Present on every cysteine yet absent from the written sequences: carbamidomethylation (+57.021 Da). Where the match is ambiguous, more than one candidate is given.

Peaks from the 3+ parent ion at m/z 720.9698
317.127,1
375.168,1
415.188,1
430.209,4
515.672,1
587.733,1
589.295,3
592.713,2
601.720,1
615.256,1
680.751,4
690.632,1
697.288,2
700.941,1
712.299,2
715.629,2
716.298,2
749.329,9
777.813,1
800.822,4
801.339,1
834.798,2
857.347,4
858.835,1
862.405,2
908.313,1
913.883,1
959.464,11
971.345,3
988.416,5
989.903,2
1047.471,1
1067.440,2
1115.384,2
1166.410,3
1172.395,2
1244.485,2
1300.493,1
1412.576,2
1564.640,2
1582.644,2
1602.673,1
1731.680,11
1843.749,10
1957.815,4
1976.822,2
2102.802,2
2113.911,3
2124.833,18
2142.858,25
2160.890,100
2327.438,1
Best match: ANMLM[+15.9949]QLDGSSPICEDIGR with a calcium ion in place of two protons (+37.947 Da) (unlocalised) - 40%; alternatively other - 60%
Fragment annotation: y5 (589.295); y6 (749.329); y6^2 (375.168); y7 (862.405); y8 (959.464); y15 (1731.680); y17^2 (988.416); y18^3 (697.288); b3 (317.127); b4 (430.209); b8 (971.345); b13 (1412.576); y15-H2O^2 (857.347); y16-H2O^2 (913.883); y17-H2O (1957.815); precursor (2160.890)

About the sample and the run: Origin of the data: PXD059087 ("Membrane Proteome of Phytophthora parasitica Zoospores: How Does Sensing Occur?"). The sample is from Phytophthora nicotianae. The study asks which membrane proteins of Phytophthora parasitica zoospores could mediate environmental sensing, and whether they are polarized between flagella and cell body. Flagella and cell bodies were separated by vortexing, enriched for membrane proteins, gel-fractionated into bands and analysed by label-free LC-MS/MS in four biological replicates per fraction. Sample details: material: zoospore flagella membrane fraction; time: zoospore stage; medium: V8 liquid medium, then 2% water agar for 7 days, zoospores released in water; extract: membrane-enriched (Mem-PER), SDS-PAGE gel band in-gel tryptic digest. Enzyme used for proteolysis: trypsin. MS/MS acquired on timsTOF Pro.